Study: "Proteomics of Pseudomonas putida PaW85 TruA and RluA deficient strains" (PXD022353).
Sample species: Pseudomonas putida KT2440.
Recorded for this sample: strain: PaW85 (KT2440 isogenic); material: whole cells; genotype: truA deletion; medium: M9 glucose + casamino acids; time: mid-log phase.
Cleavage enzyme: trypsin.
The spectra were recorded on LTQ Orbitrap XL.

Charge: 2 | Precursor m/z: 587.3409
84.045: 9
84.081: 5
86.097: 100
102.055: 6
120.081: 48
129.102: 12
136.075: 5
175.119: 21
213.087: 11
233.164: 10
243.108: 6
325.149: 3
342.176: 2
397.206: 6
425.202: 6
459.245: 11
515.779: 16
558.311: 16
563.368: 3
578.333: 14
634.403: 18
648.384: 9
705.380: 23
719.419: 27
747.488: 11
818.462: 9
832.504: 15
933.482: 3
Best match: QNVIALVFGGR
Probability correct: 0.99
Not ruled out: none
PTMs: none | Error: +0.6 ppm | Explained intensity: 60% | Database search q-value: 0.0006 | Protein match: D-alanine--D-alanine ligase A (ddlA, Q88EV6) | Taxon: Pseudomonas putida | Precursor neutral mass: 1172.667 Da | Residues the ladder does not order: Q1-N2, L6-G10
Interpreted peaks:
  84.045 imm. Q-NH3
  86.097 imm. L/I
  120.081 imm. F
  175.119 y1
  243.108 b2
  325.149 b3-NH3
  342.176 b3
  578.333 p-H2O^2
  648.384 y6
  719.419 y7
  832.504 y8